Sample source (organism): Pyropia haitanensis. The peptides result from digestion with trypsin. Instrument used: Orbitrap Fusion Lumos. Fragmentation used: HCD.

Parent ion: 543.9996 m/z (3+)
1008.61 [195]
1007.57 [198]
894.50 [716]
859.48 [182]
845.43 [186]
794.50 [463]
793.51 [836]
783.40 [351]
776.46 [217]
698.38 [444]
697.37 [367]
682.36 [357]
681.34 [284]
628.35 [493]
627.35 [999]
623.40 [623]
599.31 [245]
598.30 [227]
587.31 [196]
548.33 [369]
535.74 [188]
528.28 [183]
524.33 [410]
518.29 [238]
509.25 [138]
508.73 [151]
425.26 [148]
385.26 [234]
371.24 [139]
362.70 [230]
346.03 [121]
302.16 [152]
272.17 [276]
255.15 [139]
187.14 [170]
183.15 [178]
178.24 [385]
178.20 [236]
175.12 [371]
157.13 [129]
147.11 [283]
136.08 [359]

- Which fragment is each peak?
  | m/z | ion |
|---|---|
| 175.12 | y1 |
| 425.26 | y3 |
| 524.33 | y4 |
| 623.40 | y5 |
| 793.51 | y7 |
| 528.28 | b4 |
| 627.35 | b5 |
| 362.70 | b6(2+) |
| 894.50 | b8 |
| 1007.57 | b9 |
| 776.46 | y7-NH3 |
| 371.24 | a3 |

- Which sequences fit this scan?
  - IREEVPIGIVVHLR (firm, 99%)

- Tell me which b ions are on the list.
  b4, b5, b6, b8 and b9.